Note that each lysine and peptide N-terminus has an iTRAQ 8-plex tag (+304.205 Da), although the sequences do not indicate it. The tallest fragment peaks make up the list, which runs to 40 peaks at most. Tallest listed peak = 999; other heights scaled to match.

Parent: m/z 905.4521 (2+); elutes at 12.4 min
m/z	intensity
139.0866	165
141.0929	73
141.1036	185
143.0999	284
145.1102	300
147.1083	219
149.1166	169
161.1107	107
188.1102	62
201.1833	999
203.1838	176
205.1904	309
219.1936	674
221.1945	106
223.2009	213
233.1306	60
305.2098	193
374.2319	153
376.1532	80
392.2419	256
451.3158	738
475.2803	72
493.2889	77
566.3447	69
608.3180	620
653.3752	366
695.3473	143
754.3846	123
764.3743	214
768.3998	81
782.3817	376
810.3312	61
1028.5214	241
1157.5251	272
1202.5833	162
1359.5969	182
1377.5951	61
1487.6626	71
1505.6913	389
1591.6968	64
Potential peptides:
1. STDSSPYDSDK [firm, 99%]
Formula: C62[13C]14H120N18[15N]2O30; Monoisotopic mass: 1808.8890 Da; Backbone bonds with an ion: 9 of 10; Precursor neutral mass: 1808.890 Da; Residues whose order the peaks leave open: P6-Y7
Peak identities: {"451.3158": "y1", "566.3447": "y2", "653.3752": "y3", "768.3998": "y4", "1028.5214": "y6", "1202.5833": "y8", "392.2419": "b1", "493.2889": "b2", "608.3180": "b3", "695.3473": "b4", "782.3817": "b5", "1157.5251": "b8", "1359.5969": "b10", "475.2803": "b2-H2O", "764.3743": "b5-H2O", "754.3846": "a5", "305.2098": "tag ion"}

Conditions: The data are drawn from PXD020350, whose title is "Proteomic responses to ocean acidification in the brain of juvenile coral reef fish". The material is from Acanthochromis polyacanthus. The sample: material: whole brain; time: juvenile, 5 weeks old; extract: protein, tryptic peptides, SCX fractionated; mixed channels: control and elevated CO2 (short-term, long-term, inter-generational) for sensitive and tolerant parental phenotypes. The digestion used trypsin. The instrument was Q Exactive HF.